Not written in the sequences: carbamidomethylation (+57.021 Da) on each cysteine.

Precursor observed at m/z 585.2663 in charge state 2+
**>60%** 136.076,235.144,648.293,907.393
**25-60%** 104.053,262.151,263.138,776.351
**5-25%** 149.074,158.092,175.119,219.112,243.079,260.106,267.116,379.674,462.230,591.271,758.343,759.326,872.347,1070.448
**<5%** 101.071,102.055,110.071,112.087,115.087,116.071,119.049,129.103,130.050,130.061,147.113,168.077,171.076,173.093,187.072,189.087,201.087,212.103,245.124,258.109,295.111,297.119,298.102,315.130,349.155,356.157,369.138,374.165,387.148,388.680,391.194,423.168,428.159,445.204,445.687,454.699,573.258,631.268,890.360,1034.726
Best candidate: VYMQGEAESR 99%
Modified residues: none
Molecular formula: C48H76N14O18S
Precursor mass error: -0.2 ppm
Intensity explained: 90%
Bond coverage: 9 of 9
Precursor neutral mass: 1168.518 Da
Explained peaks: 101.071 Imm-Q, 102.055 Imm-E, 104.053 Imm-M, 112.087 Imm-R-NH3, 136.076 Imm-Y, 158.092 y1-NH3, 173.093 int. EA-CO, 175.119 y1, 187.072 int. GE, 201.087 int. EA, 235.144 a2, 258.109 int. GEA, 260.106 int. MQ, 262.151 y2, 263.138 b2, 267.116 int. YM-CO, 295.111 int. YM, 297.119 int. QGE-H2O, 315.130 int. QGE, 374.165 y3-NH3, 379.674 y7-H2O 2+, 387.148 int. GEAE, 388.680 y7 2+, 391.194 y3, 423.168 int. YMQ, 445.204 y4-NH3, 445.687 y8-NH3 2+, 462.230 y4, 573.258 y5-H2O, 591.271 y5, 631.268 y6-NH3, 648.293 y6, 758.343 y7-H2O, 759.326 y7-NH3, 776.351 y7, 907.393 y8, 1070.448 y9

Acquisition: The protease used was trypsin. What were the spectra measured on? Q Exactive. Charge deconvolution was applied to those fragments whose charge was readable.